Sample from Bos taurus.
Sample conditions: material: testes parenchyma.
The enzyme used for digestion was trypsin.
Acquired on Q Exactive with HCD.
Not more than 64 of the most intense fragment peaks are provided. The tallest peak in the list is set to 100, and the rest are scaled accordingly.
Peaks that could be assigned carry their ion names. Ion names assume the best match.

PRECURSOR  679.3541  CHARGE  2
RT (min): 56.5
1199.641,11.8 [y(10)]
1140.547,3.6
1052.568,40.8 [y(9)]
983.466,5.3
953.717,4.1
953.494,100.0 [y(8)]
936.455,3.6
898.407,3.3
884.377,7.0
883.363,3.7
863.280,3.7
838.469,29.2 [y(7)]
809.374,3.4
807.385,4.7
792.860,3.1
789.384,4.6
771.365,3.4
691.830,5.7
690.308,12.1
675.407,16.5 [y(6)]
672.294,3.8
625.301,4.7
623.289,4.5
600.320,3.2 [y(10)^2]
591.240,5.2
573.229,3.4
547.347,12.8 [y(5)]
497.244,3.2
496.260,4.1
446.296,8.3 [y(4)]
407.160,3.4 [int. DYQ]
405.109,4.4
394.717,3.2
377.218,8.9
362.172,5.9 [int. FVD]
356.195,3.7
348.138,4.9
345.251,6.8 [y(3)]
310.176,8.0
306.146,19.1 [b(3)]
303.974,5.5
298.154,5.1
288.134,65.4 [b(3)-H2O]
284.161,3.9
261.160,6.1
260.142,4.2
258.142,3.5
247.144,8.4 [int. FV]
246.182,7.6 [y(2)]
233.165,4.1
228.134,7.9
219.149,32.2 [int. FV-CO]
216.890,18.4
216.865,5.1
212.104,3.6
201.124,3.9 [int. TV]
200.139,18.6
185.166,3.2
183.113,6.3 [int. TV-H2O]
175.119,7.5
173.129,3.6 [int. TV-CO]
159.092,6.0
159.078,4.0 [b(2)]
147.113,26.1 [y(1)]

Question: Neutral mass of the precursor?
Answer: 1356.694 Da; that is (m/z − 1.00728) times 2.

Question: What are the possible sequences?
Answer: GTFVDYQTTVVK (99%)